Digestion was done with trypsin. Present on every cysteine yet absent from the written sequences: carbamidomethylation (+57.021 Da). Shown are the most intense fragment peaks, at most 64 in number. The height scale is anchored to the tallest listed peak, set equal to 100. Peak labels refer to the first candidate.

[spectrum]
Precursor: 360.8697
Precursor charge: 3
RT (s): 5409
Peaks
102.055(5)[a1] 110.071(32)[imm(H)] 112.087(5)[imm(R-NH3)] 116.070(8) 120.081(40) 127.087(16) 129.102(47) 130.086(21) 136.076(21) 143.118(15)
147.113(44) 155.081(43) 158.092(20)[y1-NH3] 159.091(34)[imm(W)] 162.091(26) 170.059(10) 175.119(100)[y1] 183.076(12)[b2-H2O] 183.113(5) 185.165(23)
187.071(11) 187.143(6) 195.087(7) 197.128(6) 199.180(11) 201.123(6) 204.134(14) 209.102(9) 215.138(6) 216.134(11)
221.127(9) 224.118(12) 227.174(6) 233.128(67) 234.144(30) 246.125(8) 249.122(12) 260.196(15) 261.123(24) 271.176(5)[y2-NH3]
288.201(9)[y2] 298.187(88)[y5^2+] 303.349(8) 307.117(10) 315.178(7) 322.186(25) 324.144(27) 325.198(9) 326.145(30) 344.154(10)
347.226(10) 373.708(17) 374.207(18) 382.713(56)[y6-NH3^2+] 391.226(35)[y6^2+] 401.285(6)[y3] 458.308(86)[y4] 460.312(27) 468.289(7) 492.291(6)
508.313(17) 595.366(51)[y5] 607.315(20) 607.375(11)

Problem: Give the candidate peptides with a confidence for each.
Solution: EAVWHGLIR (prob. 99%)